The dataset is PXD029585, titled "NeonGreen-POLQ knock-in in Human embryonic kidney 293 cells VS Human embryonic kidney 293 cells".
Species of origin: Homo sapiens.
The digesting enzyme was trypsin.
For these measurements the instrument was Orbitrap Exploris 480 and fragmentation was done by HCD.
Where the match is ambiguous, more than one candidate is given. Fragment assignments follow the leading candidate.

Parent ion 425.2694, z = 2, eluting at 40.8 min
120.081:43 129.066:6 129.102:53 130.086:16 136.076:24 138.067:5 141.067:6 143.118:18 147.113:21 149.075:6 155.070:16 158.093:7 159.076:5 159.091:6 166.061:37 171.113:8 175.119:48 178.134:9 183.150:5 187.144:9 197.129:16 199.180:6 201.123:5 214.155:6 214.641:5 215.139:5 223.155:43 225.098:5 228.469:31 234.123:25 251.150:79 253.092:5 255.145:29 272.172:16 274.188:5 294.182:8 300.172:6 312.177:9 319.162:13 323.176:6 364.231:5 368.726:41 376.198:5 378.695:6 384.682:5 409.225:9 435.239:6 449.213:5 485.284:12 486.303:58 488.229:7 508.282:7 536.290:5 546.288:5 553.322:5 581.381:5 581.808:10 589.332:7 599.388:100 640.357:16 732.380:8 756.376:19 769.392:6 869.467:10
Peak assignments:
- y1, 175.119
- y2, 272.172
- y4, 486.303
- y5, 599.388
- y6^2, 368.726
- b2, 251.150
- b3, 364.231
- y1-NH3, 158.093
- y2-NH3, 255.145
- y5-H2O, 581.381
- a2, 223.155
- internal-IT-CO, 187.144
- internal-IT-H2O, 197.129
- internal-IT, 215.139
Proposed peptides:
- LHITIPR	high, 98%
Mods: none; Molecular formula: C39H68N12O9; Precursor error: +1.2 ppm; Backbone bonds with an ion: 5 of 6; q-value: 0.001; Neutral mass: 848.524 Da; Residues the ladder does not order: T4-I5